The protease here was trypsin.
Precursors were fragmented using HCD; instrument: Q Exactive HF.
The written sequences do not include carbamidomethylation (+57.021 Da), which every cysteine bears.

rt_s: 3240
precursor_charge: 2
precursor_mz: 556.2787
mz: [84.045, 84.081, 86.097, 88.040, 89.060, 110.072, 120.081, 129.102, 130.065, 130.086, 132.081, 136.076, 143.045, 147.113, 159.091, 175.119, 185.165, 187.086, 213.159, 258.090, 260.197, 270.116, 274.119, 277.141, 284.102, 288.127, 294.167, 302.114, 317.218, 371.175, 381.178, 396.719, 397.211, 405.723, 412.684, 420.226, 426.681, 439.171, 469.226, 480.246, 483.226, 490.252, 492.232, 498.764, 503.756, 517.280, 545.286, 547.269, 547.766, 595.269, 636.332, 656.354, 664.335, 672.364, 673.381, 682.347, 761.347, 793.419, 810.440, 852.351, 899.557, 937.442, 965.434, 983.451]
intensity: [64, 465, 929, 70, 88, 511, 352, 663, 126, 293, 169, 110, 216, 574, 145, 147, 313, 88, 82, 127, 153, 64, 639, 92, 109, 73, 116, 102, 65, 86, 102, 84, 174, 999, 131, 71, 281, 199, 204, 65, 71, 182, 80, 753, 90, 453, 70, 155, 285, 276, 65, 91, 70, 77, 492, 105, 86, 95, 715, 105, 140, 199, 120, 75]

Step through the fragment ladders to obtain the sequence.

The precursor m/z of 556.2787 at charge 2+ translates to a neutral mass of 1110.543 Da.

Reading the y ions from the C-terminus, with water plus a proton (19.018) as the start:
y1 147.113: +128.095 = K
y2 260.197: +113.084 = L/I
y3 420.226: +160.029 = C(+57.02)
y4 517.280: +97.054 = P
y5 673.381: +156.101 = R
y6 810.440: +137.059 = H
The gap from the last y ion to the whole peptide (MH+) is 301.11, which corresponds to a gap consistent with D + W

Reading from the N-terminal end, the b series starts at a proton (1.007):
b2 302.114: +301.107 = a gap consistent with D + W
b3 439.171: +137.057 = H
b4 595.269: +156.098 = R
b6 852.351: +257.082 = a gap consistent with C(+57.02) + P, or E + Q
b7 965.434: +113.083 = L/I
Last b ion to whole peptide (MH+, less water): 128.11 = K

Reading, N- to C-terminus: {301.107}HRPCLK (unresolved stretches are given as masses). L = Leu or Ile.

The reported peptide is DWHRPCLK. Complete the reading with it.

The gap of 301.107 is DW, calculated 301.106.
Whole peptide: calculated 1110.539 Da, measured 1110.543.

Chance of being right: 99%
Interpreted peaks:
m/z 84.081: Imm-K-NH3
m/z 86.097: Imm-L/I
m/z 88.040: a1
m/z 110.072: Imm-H
m/z 129.102: y1-H2O
m/z 130.086: y1-NH3
m/z 147.113: y1
m/z 159.091: Imm-W
m/z 258.090: int. PC
m/z 260.197: y2
m/z 274.119: a2
m/z 284.102: b2-H2O
m/z 294.167: int. HR
m/z 302.114: b2
m/z 371.175: int. PCL
m/z 397.211: y6-NH3 2+
m/z 405.723: y6 2+
m/z 420.226: y3
m/z 426.681: b6 2+
m/z 439.171: b3
m/z 480.246: int. WHR
m/z 483.226: b7 2+
m/z 490.252: y7-NH3 2+
m/z 498.764: y7 2+
m/z 517.280: y4
m/z 547.269: prec-H2O 2+
m/z 547.766: prec-NH3 2+
m/z 595.269: b4
m/z 656.354: y5-NH3
m/z 673.381: y5
m/z 793.419: y6-NH3
m/z 810.440: y6
m/z 852.351: b6
m/z 937.442: a7
m/z 965.434: b7